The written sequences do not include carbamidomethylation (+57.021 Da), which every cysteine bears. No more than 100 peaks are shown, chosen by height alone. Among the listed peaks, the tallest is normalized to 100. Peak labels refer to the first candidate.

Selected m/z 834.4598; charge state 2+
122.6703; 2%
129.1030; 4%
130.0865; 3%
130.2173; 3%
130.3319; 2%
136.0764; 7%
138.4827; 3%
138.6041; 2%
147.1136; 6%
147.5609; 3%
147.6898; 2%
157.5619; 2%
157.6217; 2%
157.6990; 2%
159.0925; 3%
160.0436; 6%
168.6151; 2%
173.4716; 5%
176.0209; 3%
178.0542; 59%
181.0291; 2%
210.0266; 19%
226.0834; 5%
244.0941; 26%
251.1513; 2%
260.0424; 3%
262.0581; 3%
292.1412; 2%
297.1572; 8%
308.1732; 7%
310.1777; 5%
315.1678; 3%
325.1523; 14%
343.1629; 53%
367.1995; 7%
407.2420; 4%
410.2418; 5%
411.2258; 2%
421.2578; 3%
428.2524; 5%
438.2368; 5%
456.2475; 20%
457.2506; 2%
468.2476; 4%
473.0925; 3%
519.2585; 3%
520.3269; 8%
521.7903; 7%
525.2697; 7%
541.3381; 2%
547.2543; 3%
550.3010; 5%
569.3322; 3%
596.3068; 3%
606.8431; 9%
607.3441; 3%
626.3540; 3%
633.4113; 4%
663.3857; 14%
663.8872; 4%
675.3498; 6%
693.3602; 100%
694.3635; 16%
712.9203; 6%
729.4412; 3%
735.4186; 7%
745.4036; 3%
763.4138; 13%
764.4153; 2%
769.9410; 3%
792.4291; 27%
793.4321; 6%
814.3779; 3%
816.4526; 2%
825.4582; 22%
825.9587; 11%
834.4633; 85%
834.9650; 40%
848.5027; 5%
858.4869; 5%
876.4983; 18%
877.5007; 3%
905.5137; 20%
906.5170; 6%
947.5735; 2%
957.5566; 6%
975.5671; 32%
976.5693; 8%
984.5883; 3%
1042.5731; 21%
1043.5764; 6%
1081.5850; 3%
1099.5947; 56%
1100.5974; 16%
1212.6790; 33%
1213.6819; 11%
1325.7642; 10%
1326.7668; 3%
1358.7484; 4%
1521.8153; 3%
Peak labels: y(1) (147.1136), y(2) (310.1777), y(3) (367.1995), y(4) (468.2476), y(5) (525.2697), y(6) (596.3068), y(7) (693.3602), y(8) (792.4291), y(9) (905.5137), y(10) (1042.5731), y(10)++ (521.7903), y(11) (1099.5947), y(11)++ (550.3010), y(12) (1212.6790), y(12)++ (606.8431), y(13) (1325.7642), y(13)++ (663.3857), y(14)++ (712.9203), y(15)++ (769.9410), b(2) (244.0941), b(3) (343.1629), b(4) (456.2475), b(5) (569.3322), b(6) (626.3540), b(7) (763.4138), b(8) (876.4983), b(9) (975.5671), b(14) (1358.7484), b(15) (1521.8153), y(1)-H2O (129.1030), y(1)-NH3 (130.0865), y(7)-H2O (675.3498), y(11)-H2O (1081.5850), b(2)-H2O (226.0834), b(3)-H2O (325.1523), b(4)-H2O (438.2368), b(7)-H2O (745.4036), b(8)-H2O (858.4869), b(9)-H2O (957.5566), a(3) (315.1678), a(4) (428.2524), a(5) (541.3381), a(7) (735.4186), a(8) (848.5027), a(9) (947.5735), p-H2O++ (825.4582), p++ (834.4633), internal-HL (251.1513), internal-LGH (308.1732), internal-GHLV (407.2420), internal-ILGH (421.2578), internal-PAGTGY (547.2543), immonium Y (136.0764), b(4) isotope (457.2506), y(12)++ isotope (607.3441), y(13)++ isotope (663.8872), y(7) isotope (694.3635), b(7) isotope (764.4153), y(8) isotope (793.4321), p-H2O++ isotope (825.9587), p++ isotope (834.9650), b(8) isotope (877.5007), y(9) isotope (906.5170), b(9) isotope (976.5693), y(10) isotope (1043.5764), y(11) isotope (1100.5974), y(12) isotope (1213.6819), y(13) isotope (1326.7668)
Candidate: ENVILGHLVPAGTGYK
Confidence: 99%
Mods: none
Formula: C76H122N20O22
Calculated monoisotopic mass: 1666.9043 Da
Error: +0.5 ppm
Explained intensity: 83%
Backbone bonds with an ion: 15 of 15
Source protein: DNA-directed RNA polymerase subunit beta' (rpoC, Q1Q127)
Protein positions: 1324-1339

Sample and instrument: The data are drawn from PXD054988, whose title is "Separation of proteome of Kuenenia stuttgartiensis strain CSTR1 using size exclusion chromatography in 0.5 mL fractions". Species sampled: Candidatus Kuenenia stuttgartensis. Experimental condition: run type: fraction series; strain: CSTR1; material: cell extract; extract: size exclusion fraction F4 (0.5 mL); fraction: F4. Proteins were digested with trypsin. Spectra were acquired by HCD fragmentation; the instrument was Orbitrap Fusion.